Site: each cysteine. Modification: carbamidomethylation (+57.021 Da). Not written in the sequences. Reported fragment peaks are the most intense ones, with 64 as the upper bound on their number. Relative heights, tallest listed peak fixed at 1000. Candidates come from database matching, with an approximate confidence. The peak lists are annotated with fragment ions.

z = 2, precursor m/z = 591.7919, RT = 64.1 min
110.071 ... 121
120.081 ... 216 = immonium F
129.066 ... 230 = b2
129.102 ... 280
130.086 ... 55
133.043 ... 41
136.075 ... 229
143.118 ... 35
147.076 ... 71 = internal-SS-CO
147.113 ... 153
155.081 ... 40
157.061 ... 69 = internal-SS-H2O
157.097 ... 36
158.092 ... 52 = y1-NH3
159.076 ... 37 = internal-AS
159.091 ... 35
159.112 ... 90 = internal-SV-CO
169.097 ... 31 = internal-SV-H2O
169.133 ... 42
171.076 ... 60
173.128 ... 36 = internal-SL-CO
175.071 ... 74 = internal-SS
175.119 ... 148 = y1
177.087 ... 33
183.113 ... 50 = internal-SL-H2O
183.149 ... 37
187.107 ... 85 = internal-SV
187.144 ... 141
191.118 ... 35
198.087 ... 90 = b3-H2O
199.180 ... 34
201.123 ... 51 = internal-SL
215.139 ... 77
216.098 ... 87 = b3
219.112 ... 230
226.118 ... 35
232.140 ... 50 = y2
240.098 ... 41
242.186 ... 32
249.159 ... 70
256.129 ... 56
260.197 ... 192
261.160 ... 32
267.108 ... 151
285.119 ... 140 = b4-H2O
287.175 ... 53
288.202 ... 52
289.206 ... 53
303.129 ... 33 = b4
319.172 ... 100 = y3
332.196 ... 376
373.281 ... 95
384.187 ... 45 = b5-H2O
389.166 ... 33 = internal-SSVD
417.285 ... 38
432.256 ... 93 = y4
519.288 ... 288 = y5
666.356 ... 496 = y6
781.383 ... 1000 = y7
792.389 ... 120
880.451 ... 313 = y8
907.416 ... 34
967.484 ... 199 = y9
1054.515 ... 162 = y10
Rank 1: GASSVDFSLSGR
Reliability: 0.99
Other contenders: -
Molecular formula: C49H79N15O19
Theoretical neutral mass: 1181.5677 Da
Cleavages seen: 10 of 11
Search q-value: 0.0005
Measured neutral mass: 1181.569 Da
Specificity: one end was not made by the enzyme

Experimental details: Species: Bos taurus. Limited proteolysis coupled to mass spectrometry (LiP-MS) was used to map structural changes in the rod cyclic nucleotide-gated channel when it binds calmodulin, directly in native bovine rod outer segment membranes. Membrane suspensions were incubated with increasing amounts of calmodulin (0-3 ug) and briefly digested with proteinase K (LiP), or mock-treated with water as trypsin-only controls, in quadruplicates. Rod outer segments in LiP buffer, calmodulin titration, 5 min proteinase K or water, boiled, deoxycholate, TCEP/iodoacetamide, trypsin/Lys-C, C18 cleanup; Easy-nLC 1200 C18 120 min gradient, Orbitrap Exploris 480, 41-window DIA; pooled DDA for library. Recorded for this sample: material: rod outer segment membranes. Digestion protease: trypsin. Run on Orbitrap Exploris 480, fragmented with HCD.